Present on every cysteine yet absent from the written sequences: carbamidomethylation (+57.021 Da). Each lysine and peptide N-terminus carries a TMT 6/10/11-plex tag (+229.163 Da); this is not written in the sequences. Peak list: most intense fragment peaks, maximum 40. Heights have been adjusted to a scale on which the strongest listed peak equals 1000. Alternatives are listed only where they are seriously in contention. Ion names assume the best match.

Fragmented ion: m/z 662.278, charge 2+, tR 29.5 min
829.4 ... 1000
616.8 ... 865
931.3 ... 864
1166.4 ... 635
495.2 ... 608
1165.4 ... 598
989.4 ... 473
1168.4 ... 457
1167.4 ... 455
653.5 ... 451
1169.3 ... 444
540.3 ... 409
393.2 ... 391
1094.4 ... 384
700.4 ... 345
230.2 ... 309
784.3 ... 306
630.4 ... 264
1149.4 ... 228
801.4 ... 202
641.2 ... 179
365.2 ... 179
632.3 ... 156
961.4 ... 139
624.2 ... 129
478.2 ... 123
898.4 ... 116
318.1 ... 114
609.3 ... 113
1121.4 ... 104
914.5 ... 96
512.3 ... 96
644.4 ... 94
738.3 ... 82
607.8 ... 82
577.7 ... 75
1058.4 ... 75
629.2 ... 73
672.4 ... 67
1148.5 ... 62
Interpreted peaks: 495.2 is y3 +CCR | 624.2 is y4 +E | 784.3 is y5 +C | 931.3 is y6 +F | 393.2 is b1 +Y | 540.3 is b2 +F | 700.4 is b3 +C | 829.4 is b4 +E | 989.4 is b5 +C | 1149.4 is b6 +C | 318.1 is y2-NH3 | 478.2 is y3-NH3 | 365.2 is a1 | 512.3 is a2 | 672.4 is a3 | 801.4 is a4 | 961.4 is a5 | 1121.4 is a6 | 653.5 is precursor-H2O++
Putative IDs:
#1 YFCECCR | 99%
Theoretical neutral mass: 1322.5409 Da | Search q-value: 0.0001 | Species: Homo sapiens

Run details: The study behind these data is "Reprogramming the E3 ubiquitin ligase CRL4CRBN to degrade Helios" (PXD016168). In terms of species, the sample is from Homo sapiens. The sample: run type: fraction series; strain: Jurkat; material: cells; health: T-cell acute lymphoblastic leukemia cell line; time: 4 hours; tmt channels: vehicle (DMSO) x3, ALV1 1 µM, ALV2 1 µM; fraction: 6. The digesting enzyme was trypsin. The peptide ions were fragmented by CID; the mass spectrometer was Orbitrap Fusion Lumos. Fragment m/z values are accurate only to about 0.5.